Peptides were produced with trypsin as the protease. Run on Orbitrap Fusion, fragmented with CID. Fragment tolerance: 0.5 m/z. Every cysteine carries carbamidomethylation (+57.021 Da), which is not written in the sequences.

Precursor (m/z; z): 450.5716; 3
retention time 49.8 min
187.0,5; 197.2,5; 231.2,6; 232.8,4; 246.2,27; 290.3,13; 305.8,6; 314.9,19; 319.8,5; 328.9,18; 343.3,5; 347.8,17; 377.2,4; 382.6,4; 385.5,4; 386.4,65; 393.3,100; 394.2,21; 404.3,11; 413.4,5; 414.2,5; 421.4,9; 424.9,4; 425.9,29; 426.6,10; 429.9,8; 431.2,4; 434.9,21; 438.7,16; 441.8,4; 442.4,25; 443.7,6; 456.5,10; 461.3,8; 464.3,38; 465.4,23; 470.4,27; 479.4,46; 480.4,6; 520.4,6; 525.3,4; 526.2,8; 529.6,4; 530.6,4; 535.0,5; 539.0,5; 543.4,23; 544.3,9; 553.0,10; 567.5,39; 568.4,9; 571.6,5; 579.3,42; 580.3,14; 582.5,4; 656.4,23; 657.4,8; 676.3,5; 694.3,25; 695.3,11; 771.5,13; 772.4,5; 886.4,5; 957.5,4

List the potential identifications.
#1 ADRLSLDDAFAR 0.99

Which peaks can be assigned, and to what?
246.2,y(2) +AR
393.3,y(3) +F
197.2,y(3)^2
464.3,y(4) +A
232.8,y(4)^2
579.3,y(5) +D
290.3,y(5)^2
694.3,y(6) +D
347.8,y(6)^2
404.3,y(7)^2 +L
582.5,y(10)^2 +RLS
187.0,b(2) +AD
343.3,b(3) +R
543.4,b(5) +LS
656.4,b(6) +L
328.9,b(6)^2
771.5,b(7) +D
386.4,b(7)^2
886.4,b(8) +D
443.7,b(8)^2
957.5,b(9) +A
479.4,b(9)^2
553.0,b(10)^2 +F
438.7,y(8)-H2O^2
525.3,b(5)-H2O
377.2,b(7)-H2O^2
434.9,b(8)-H2O^2
470.4,b(9)-H2O^2
394.2,y(3) iso1
544.3,b(5) iso1
580.3,y(5) iso1
657.4,b(6) iso1
695.3,y(6) iso1
772.4,b(7) iso1